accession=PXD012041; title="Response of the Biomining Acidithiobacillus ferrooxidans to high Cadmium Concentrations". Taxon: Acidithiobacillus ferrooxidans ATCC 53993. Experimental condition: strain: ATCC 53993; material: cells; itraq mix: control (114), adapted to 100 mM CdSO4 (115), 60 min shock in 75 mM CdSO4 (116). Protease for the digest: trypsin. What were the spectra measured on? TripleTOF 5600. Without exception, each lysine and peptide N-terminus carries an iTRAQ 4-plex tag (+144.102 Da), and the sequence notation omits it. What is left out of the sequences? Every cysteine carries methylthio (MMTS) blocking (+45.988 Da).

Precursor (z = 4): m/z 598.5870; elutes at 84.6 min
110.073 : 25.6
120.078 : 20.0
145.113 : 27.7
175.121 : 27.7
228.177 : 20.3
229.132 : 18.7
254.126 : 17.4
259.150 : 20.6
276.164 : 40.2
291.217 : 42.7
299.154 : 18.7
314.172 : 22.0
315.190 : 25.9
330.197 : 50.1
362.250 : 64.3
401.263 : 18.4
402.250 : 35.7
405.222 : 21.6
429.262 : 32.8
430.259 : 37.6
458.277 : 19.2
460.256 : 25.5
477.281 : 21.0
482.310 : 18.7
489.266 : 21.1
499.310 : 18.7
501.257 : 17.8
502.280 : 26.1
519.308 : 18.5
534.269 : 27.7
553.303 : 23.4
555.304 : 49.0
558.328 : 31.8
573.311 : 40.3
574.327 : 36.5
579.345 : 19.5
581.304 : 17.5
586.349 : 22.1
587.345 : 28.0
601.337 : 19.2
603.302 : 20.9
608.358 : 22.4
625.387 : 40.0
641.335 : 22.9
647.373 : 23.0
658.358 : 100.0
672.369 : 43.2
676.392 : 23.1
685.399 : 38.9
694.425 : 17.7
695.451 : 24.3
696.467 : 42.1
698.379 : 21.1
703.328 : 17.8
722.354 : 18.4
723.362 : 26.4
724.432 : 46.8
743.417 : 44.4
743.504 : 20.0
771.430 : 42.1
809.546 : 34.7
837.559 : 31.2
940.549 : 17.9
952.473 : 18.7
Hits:
* ARPVGVLMMEDEKGIDAK, 0.90
Monoisotopic mass: 2390.3027 Da; Share of listed intensity explained: 18%; Neutral mass: 2390.319 Da
Labelled peaks: 291.22 y_1; 315.19 y_5-H2O 2+; 362.25 y_2; 460.26 y_3-NH3; 477.28 y_3; 608.36 b_5-NH3; 625.39 b_5; 647.37 y_5; 809.55 a_7; 837.56 b_7